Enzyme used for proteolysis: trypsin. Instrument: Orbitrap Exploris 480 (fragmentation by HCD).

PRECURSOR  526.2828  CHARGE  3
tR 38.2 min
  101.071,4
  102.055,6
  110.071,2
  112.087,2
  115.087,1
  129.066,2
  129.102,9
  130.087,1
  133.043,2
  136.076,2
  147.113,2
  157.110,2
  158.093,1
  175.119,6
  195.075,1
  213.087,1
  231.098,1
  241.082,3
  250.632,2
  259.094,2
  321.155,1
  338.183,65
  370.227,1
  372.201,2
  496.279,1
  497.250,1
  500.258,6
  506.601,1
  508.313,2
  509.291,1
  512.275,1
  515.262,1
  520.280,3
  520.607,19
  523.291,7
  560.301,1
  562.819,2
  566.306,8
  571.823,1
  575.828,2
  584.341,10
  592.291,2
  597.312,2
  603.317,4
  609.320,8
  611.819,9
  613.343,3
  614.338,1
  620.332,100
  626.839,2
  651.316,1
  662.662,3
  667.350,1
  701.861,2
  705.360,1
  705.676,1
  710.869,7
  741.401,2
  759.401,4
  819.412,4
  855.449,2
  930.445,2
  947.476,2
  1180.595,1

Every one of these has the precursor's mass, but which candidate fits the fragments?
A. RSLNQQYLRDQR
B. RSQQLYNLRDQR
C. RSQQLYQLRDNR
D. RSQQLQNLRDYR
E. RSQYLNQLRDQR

D (RSQQLQNLRDYR). Tally of matched b and y ions: 4 for A, 9 for B, 10 for C, 14 for D and 6 for E.

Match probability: 0.99
Identified fragments:
| m/z | ion |
|---|---|
| 175.119 | y1 |
| 338.183 | y2 |
| 603.317 | y9++ |
| 667.350 | y10++ |
| 710.869 | y11++ |
| 372.201 | b3 |
| 500.258 | b4 |
| 250.632 | b4++ |
| 613.343 | b5 |
| 741.401 | b6 |
| 855.449 | b7 |
| 562.819 | b9++ |
| 620.332 | b10++ |
| 701.861 | b11++ |
| 157.110 | y1-H2O |
| 158.093 | y1-NH3 |
| 321.155 | y2-NH3 |
| 592.291 | y4-NH3 |
| 819.412 | y6-NH3 |
| 947.476 | y7-NH3 |
| 611.819 | b10-NH3++ |
| 520.280 | precursor-H2O+++ |
| 520.607 | precursor-NH3+++ |
| 101.071 | imm. Q |
| 112.087 | imm. R-NH3 |
| 136.076 | imm. Y |